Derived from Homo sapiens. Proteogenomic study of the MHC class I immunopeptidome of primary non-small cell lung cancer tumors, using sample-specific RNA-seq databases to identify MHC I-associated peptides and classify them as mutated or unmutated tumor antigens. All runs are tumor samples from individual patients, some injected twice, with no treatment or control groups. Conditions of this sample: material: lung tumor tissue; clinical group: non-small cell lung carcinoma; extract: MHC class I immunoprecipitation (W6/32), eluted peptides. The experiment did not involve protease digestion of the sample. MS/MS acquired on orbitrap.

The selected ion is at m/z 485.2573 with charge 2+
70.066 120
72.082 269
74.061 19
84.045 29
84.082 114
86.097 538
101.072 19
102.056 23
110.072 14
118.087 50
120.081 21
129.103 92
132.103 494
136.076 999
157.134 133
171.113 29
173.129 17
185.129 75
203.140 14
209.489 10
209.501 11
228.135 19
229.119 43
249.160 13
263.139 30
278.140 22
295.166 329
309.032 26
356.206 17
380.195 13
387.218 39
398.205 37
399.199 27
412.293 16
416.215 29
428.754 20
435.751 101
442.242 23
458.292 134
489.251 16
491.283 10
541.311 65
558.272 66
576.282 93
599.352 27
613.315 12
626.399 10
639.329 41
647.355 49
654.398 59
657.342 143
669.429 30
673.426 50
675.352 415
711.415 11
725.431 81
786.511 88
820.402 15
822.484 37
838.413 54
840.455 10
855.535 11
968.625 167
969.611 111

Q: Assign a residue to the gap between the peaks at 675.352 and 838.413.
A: Peak-to-peak difference 163.061; matches tyrosine (Y), residue mass 163.063.

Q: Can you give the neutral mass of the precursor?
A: 968.500 Da, the result of (m/z minus 1.00728) times 2.

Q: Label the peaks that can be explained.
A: 72.082 Imm-V; 74.061 Imm-T; 84.082 Imm-K-NH3; 86.097 Imm-L/I; 132.103 y1; 136.076 Imm-Y; 263.139 int VY; 295.166 y2; 489.251 b5; 558.272 b6-H2O; 576.282 b6; 647.355 a7; 657.342 b7-H2O; 675.352 b7; 820.402 b8-H2O; 838.413 b8

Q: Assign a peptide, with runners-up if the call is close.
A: KMAGTSVYL (98%)

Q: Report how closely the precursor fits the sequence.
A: m/z calculated: 485.2573. Resulting error: -0.1 ppm.

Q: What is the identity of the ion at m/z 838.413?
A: That's b8 at m/z 838.413, in other words the first 8 residues (KMAGTSVY), charge 1+.

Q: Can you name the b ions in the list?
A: b5, b6, b7 and b8.

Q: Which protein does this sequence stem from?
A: L-serine dehydratase/L-threonine deaminase (SDS, P20132), residues 21 to 29.